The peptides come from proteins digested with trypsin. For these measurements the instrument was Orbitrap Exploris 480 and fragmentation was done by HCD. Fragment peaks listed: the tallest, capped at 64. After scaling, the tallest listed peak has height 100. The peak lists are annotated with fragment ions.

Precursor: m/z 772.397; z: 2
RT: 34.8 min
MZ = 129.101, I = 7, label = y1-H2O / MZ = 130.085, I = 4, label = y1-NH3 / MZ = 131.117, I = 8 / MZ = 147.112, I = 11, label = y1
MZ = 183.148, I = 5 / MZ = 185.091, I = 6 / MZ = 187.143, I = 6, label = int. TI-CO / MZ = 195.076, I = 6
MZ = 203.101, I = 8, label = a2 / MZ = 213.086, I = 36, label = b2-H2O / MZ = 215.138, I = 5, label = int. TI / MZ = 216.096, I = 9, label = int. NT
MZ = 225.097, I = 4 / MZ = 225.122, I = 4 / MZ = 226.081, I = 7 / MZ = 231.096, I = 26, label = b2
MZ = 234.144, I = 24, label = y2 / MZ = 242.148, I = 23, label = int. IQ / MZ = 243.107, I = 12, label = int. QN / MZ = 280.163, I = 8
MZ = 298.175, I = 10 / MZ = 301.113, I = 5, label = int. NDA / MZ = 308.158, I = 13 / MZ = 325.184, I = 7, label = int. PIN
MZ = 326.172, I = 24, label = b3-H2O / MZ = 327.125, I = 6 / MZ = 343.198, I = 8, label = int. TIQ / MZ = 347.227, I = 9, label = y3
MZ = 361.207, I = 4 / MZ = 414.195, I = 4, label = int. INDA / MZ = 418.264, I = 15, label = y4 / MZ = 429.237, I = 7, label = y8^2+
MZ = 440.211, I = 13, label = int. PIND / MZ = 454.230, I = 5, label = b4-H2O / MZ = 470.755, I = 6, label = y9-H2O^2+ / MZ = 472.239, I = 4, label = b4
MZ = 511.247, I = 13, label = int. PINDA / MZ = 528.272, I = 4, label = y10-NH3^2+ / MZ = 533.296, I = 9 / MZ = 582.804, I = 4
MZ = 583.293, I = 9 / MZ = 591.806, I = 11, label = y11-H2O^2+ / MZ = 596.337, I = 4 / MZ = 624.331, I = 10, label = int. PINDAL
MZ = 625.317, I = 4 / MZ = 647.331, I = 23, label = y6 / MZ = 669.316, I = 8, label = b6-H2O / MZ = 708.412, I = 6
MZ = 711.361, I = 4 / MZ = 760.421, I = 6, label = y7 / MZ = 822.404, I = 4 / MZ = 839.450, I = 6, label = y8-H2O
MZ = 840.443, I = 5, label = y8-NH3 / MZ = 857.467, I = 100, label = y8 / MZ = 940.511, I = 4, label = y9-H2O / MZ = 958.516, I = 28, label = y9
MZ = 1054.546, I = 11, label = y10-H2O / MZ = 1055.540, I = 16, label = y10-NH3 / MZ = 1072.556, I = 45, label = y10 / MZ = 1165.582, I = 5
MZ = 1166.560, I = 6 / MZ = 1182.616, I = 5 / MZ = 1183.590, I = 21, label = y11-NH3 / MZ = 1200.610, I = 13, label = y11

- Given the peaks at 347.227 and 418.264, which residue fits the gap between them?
  The difference is 71.037, which corresponds to alanine (A), residue mass 71.037.

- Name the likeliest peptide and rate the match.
  ETIQNTPINDALSK
Probability: 0.99

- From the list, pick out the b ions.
  b2 and b4.